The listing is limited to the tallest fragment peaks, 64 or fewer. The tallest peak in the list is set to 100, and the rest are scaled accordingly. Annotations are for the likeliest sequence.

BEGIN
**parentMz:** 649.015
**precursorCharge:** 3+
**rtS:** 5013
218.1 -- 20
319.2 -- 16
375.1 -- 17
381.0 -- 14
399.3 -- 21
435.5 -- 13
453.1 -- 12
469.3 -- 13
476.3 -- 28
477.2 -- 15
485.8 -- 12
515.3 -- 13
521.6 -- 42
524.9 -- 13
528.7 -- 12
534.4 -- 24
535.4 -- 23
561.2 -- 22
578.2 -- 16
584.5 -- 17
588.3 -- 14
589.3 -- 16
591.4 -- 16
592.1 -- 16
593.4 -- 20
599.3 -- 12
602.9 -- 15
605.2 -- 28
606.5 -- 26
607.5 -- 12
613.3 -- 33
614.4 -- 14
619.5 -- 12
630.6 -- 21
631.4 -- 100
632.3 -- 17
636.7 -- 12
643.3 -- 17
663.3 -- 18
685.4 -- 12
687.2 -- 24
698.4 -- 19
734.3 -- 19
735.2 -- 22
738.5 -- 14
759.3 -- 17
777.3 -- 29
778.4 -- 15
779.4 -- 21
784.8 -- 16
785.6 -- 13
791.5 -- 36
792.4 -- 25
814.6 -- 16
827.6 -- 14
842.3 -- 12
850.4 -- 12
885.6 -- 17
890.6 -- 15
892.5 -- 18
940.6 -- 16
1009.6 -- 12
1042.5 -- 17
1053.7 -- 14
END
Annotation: 218.1 y2 or a3, 319.2 y3, 521.6 b12^2, 534.4 y6, 578.2 b13^2, 588.3 b7, 606.5 b14^2, 643.3 precursor-H2O^3, 663.3 y7, 734.3 y8, 735.2 b17^2, 791.5 y9, 850.4 y19^2
Possible peptides:
1. SASGADVVVAALIGAEGSATAK | 0.99
Modified residues: none
Calculated mass: 1944.0164 Da
Share of listed intensity explained: 23%
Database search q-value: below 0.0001
Taxon: Cutibacterium granulosum
Order taken from the database: S1-S3, G4-V7, V8-L12, S18-A19, T20-K22

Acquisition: The sample under study is from Cutibacterium granulosum DSM 20700. The peptides result from digestion with trypsin. These are CID spectra acquired on Orbitrap Fusion Lumos. Low-resolution MS/MS; allow 0.5 m/z on fragment masses.